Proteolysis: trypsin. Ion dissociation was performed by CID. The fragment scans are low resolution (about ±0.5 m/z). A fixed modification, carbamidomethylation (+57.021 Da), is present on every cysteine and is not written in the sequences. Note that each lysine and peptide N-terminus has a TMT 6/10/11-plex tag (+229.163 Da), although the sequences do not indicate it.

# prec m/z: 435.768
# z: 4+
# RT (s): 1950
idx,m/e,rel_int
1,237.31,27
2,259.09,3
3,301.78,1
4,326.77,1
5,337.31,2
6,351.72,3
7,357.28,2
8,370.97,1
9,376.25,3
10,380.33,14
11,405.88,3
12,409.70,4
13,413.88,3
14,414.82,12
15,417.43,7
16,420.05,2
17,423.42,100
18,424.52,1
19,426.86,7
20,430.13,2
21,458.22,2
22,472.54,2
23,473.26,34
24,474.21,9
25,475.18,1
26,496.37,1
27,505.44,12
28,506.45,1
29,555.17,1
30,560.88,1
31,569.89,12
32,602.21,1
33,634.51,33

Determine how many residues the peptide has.
9 residues in total.

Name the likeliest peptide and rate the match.
VEPPKEEPK
Estimated confidence: 0.99
Lower-ranked matches: none

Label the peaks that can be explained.
y2 (473.26), b7++ (634.51), y2++ (237.31), b5++ (505.44), b6++ (569.89), y2 isotope (474.21), y1 (376.25), b2 (458.22), y4-H2O++ (357.28)

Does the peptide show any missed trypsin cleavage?
1 altogether: after K5.

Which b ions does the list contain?
b2, b5, b6 and b7.

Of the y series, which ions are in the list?
y1 and y2.